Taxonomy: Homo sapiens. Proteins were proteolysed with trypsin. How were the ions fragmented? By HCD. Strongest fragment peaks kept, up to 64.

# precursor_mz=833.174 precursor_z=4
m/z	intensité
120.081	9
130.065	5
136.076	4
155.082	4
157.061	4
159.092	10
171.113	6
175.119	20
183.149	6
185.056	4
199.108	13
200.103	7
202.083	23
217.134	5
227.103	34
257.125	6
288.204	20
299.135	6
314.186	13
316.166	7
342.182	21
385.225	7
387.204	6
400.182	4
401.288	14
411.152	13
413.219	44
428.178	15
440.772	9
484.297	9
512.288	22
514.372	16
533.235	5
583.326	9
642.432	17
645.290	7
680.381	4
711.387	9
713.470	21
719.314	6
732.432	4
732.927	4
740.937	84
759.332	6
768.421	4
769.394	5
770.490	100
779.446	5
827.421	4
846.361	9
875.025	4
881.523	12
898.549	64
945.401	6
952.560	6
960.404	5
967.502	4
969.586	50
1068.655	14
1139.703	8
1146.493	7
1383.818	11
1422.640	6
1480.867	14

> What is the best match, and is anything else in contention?
SNPEPTGYNWSTTM[Oxidation]GPLPPFAVAQGAQLLIR - secure, 99%

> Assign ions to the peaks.
y1 = 175.119, y2 = 288.204, y3 = 401.288, y4 = 514.372, y5 = 642.432, y6 = 713.470, y7 = 770.490, y8 = 898.549, y9 = 969.586, y10 = 1068.655, y11 = 1139.703, y13 = 1383.818, y14 = 1480.867, y14^2 = 740.937, b2 = 202.083, b3 = 299.135, b4 = 428.178, b8 = 846.361, b9 = 960.404, b10 = 1146.493, y8-NH3 = 881.523, y9-NH3 = 952.560, b2-NH3 = 185.056, b4-NH3 = 411.152, a4 = 400.182, int GP = 155.082, int AV = 171.113, int PT = 199.108, int AQ = 200.103, int PE = 227.103, int AQG = 257.125, int PFA = 316.166, int PPF = 342.182, int PPFA = 413.219, int PPFAV = 512.288, int PTGYN = 533.235, int PPFAVA = 583.326, int PEPTGY = 645.290, int PTGYNW = 719.314, immonium F = 120.081, immonium Y = 136.076, immonium W = 159.092

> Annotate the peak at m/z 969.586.
m/z 969.586 is identified as y9, representing the last 9 residues (AQGAQLLIR), charge 1+.